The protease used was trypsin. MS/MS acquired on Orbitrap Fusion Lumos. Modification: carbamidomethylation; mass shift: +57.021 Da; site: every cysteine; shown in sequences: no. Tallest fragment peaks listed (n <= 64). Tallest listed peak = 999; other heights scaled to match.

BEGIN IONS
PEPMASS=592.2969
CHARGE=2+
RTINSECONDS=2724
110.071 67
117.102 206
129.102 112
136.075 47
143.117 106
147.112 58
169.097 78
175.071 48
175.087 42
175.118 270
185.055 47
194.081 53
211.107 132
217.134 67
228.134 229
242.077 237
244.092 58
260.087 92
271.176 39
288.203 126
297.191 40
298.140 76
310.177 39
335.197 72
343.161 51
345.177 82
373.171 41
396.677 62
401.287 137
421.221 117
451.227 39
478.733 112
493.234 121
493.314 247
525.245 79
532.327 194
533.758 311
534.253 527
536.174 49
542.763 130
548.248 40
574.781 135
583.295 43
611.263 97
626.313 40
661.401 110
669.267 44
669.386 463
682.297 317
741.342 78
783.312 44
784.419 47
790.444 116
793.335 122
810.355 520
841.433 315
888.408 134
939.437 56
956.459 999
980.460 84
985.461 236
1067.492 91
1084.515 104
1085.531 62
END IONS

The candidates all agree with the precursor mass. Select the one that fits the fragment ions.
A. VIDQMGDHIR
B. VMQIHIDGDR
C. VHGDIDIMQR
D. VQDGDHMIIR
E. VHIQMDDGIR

D

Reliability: 99%
Peak labels: 110.071 immonium H; 175.118 y1; 211.107 b2-17; 228.134 b2; 244.092 int(QD); 271.176 y2-17; 288.203 y2; 335.197 y5(2+); 343.161 b3; 401.287 y3; 421.221 y7(2+); 478.733 y8(2+); 532.327 y4; 533.758 y9-18(2+); 534.253 y9-17(2+); 542.763 y9(2+); 583.295 p-18(2+); 669.386 y5; 783.312 b7; 784.419 y6; 841.433 y7; 939.437 y8-17; 956.459 y8; 1067.492 y9-17; 1084.515 y9